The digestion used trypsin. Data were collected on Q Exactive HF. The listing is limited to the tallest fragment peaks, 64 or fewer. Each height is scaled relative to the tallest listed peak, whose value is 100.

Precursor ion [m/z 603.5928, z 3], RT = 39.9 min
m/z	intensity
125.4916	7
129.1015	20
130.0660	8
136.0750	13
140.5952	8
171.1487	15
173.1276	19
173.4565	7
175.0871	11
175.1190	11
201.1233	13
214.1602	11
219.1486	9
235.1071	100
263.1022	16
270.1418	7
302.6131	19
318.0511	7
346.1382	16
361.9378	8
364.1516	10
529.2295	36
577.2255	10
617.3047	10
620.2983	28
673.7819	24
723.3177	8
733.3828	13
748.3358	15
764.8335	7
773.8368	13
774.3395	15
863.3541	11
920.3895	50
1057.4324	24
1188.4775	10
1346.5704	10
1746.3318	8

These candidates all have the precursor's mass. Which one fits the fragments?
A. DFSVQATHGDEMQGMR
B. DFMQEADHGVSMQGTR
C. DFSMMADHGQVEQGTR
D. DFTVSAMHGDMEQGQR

D

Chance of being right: 99%
Fragment annotation:
173.1276	internal TV-28
175.1190	y1
201.1233	internal TV
235.1071	a2
263.1022	b2
346.1382	b3-18
364.1516	b3
529.2295	y9(2+)
617.3047	y5
673.7819	y12(2+)
723.3177	y13(2+)
748.3358	y6
764.8335	y14-18(2+)
773.8368	y14(2+)
774.3395	y14(2+) iso1
863.3541	y7
920.3895	y8
1057.4324	y9
1188.4775	y10
1346.5704	y12